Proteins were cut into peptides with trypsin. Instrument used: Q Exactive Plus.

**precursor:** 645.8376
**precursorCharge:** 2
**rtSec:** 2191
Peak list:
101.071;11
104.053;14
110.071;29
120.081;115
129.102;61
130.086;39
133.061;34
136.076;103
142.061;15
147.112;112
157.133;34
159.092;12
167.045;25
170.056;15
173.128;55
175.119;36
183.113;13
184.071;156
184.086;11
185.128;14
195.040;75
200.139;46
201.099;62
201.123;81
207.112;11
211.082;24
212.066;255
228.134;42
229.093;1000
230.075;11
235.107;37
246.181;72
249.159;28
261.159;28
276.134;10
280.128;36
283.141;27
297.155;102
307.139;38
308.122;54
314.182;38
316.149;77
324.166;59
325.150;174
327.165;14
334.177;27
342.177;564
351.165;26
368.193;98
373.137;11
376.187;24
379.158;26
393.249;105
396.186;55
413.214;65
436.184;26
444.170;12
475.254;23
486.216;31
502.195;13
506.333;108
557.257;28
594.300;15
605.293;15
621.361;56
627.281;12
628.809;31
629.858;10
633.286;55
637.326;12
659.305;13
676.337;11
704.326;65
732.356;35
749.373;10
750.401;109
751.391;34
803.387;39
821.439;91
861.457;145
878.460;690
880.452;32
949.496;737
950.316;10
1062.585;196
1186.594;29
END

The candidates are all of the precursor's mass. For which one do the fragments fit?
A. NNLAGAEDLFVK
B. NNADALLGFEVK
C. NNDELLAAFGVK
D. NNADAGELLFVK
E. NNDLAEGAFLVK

It's A: NNLAGAEDLFVK. Ion types: b and y; matched: 14 for A, 4 for B, 4 for C, 6 for D and 5 for E.

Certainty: 99%
Peak identities: 147.112 -> y_1, 246.181 -> y_2, 393.249 -> y_3, 506.333 -> y_4, 621.361 -> y_5, 750.401 -> y_6, 821.439 -> y_7, 878.460 -> y_8, 949.496 -> y_9, 475.254 -> y_9(2+), 1062.585 -> y_10, 229.093 -> b_2, 342.177 -> b_3, 413.214 -> b_4, 129.102 -> y_1-H2O, 130.086 -> y_1-NH3, 211.082 -> b_2-H2O, 212.066 -> b_2-NH3, 324.166 -> b_3-H2O, 325.150 -> b_3-NH3, 396.186 -> b_4-NH3, 201.099 -> a_2, 314.182 -> a_3, 637.326 -> precursor-NH3(2+), 157.133 -> internal LA-CO, 185.128 -> internal LA, 200.139 -> internal NL-CO, 228.134 -> internal NL, 261.159 -> internal LF, 373.137 -> internal GAED, 376.187 -> internal DLF, 120.081 -> imm F